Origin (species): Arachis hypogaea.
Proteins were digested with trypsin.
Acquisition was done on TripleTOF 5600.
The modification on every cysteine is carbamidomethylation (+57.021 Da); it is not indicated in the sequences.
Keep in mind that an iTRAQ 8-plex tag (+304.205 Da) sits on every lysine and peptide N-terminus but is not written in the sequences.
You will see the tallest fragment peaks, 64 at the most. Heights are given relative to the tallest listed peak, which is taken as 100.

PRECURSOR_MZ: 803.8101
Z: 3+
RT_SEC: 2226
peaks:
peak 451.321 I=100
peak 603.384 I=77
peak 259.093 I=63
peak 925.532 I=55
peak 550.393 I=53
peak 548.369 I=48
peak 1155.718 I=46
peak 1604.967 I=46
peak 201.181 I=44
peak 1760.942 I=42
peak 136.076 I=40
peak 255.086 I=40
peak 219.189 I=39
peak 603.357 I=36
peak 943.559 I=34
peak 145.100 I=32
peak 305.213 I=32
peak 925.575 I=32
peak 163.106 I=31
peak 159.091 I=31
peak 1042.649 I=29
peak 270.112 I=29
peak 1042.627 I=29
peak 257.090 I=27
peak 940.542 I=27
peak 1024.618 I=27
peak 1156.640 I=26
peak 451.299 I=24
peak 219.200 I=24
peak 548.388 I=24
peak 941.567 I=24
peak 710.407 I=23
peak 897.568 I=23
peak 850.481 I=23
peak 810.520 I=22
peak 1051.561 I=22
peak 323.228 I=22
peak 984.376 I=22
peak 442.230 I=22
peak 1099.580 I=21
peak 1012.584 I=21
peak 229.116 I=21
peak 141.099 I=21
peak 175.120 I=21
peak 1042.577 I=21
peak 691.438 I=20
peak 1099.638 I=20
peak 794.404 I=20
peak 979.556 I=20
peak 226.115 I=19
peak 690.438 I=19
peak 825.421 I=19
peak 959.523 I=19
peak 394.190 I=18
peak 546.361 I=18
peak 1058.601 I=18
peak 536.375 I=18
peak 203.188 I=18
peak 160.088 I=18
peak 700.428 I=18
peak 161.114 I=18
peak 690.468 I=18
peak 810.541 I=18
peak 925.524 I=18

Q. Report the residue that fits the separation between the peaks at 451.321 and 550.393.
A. They sit 99.072 apart, and that matches valine (V) (residue mass 99.068).

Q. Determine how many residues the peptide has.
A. 19 residues.

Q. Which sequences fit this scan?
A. GLGAPVGSVIVGSNSFIVK
Confidence: high
Lower-ranked matches: none close

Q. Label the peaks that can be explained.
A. 305.213 is intact tag; 451.321 is y1; 550.393 is y2; 603.384 is b4; 700.428 is b5; 810.541 is y4; 897.568 is y5; 925.532 is b8-18; 943.559 is b8; 1024.618 is y18^2; 1042.627 is b9; 1155.718 is b10

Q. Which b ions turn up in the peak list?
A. b4, b5, b8, b9 and b10.